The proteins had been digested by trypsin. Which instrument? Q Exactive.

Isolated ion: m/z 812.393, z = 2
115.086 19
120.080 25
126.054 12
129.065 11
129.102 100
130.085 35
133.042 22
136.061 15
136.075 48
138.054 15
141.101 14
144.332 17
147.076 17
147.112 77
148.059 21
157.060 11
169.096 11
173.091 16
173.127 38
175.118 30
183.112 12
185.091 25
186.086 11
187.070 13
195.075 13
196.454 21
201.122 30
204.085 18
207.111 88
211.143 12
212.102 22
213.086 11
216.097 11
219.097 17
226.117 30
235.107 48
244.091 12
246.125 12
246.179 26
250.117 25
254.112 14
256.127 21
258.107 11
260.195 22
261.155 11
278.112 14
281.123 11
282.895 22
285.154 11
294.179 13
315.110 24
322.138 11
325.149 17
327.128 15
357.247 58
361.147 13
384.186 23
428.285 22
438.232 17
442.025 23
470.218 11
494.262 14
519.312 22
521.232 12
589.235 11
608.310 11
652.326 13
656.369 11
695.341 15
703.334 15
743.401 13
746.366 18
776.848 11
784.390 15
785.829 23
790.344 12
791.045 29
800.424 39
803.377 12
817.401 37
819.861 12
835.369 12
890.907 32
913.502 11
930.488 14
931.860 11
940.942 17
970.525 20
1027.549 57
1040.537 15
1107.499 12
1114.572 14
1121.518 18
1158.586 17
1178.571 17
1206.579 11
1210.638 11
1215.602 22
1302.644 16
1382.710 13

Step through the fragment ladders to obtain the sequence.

The precursor at m/z 812.393, charge 2+, has a neutral mass of 1622.771 Da.

y ladder, starting at 19.018 for water plus a proton, read from the C-terminus:
y1 147.112: +128.094 = K
y2 246.179: +99.067 = V
y ion 519.312: +273.133 = a mass that would fit C(+57.02) + L/I
y ion 656.369: +137.057 = H
y ion 743.401: +87.032 = S
y ion 800.424: +57.023 = G
y ion 913.502: +113.078 = L/I
y ion 970.525: +57.023 = G
y ion 1027.549: +57.024 = G
y ion 1158.586: +131.037 = M
y ion 1215.602: +57.016 = G
y ion 1302.644: +87.042 = S
Mass difference, last y ion to MH+: 321.13 = an unassigned stretch

Starting from a proton (1.007), the b series reads from the N-terminus:
b2 235.107: +234.100 = a mass that would fit A + Y, or F + S, or H + P
b3 322.138: +87.031 = S

Putting the steps together: [234.100 Da]SSGMGGLGSH[273.133 Da]VK. This is not a full sequence. L is written for L/I.

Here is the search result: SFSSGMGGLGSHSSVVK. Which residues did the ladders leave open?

Gap 234.100 -> SF (234.100)
Gap 273.133 -> SSV (273.132)
Total: 1622.772 Da calculated, 1622.771 Da from the precursor.

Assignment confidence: very strong, 99%
Interpreted peaks: imm F at 120.080, y1-18 at 129.102, y1-17 at 130.085, y1 at 147.112, a2 at 207.111, b2 at 235.107, y2 at 246.179, int GGLG at 285.154, b3 at 322.138, y5 at 519.312, y13(2+) at 608.310, y6 at 656.369, y15(2+) at 695.341, y7 at 743.401, y8 at 800.424, parent-18(2+) at 803.377, y9 at 913.502, y10 at 970.525, y11 at 1027.549, y12 at 1158.586, y13 at 1215.602, y14 at 1302.644